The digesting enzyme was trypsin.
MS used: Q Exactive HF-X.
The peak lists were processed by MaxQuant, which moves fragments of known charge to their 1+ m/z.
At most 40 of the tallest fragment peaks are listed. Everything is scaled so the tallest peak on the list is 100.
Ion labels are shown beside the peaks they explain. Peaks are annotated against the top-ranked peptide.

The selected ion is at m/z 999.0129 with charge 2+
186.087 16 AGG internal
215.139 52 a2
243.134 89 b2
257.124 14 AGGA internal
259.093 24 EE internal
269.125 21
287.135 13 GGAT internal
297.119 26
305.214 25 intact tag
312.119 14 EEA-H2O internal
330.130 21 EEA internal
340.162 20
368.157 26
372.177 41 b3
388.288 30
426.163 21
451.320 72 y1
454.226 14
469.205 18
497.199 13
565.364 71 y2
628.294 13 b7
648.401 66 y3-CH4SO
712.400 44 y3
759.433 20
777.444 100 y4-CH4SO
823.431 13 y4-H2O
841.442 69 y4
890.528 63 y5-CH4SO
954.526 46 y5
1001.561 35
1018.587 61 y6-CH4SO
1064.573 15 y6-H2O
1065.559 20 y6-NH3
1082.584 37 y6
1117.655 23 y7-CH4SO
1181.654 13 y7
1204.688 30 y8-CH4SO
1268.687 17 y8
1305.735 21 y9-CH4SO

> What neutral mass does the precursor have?
M = (m/z − 1.00728) × 2 = 1996.011 Da.

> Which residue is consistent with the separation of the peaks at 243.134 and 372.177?
For a gap of 129.043, the match is glutamate (E), with residue mass 129.043.

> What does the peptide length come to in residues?
16 amino acid residues.

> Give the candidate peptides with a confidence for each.
- LEEAGGATSVQIEM[Oxidation]NK[TMTpro] | 0.99

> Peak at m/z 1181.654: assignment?
m/z 1181.654 represents y7, namely the last 7 residues (VQIEMNK), charge 1+.

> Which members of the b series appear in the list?
b2, b3 and b7.

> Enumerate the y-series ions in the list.
y1, y2, y3, y4, y5, y6, y7 and y8.

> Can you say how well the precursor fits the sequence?
A theoretical m/z of 999.0127 puts the error at +0.2 ppm.